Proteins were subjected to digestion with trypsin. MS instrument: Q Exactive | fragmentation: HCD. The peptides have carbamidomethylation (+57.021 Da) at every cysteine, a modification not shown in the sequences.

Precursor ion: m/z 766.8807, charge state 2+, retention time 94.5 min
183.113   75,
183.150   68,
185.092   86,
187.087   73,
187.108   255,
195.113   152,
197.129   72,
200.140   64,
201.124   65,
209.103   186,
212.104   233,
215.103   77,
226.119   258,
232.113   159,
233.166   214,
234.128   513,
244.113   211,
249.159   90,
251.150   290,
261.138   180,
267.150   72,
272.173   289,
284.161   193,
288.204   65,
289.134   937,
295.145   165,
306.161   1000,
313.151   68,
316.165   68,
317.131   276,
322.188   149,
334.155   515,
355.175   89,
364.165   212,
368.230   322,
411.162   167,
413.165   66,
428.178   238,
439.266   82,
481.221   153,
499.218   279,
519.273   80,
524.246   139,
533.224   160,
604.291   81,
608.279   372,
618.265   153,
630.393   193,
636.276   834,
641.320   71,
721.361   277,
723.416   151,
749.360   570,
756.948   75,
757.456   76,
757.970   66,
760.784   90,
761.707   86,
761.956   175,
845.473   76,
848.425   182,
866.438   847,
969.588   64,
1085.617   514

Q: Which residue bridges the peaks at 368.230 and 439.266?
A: The separation is 71.036, consistent with alanine (A) at residue mass 71.037.

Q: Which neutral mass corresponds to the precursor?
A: First m/z − 1.00728, then × 2: 1531.747 Da.

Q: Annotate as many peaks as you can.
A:
284.161,int SVP
306.161,a2
313.151,int PQS
322.188,int AHL
334.155,b2
368.230,y3
411.162,int SDAH
428.178,int PQSD
439.266,y4
481.221,b3
499.218,int PQSDA
636.276,int PQSDAH
641.320,y6
848.425,y8-H2O
866.438,y8

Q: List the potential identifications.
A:
  WFFSVPQSDAHLV | 0.99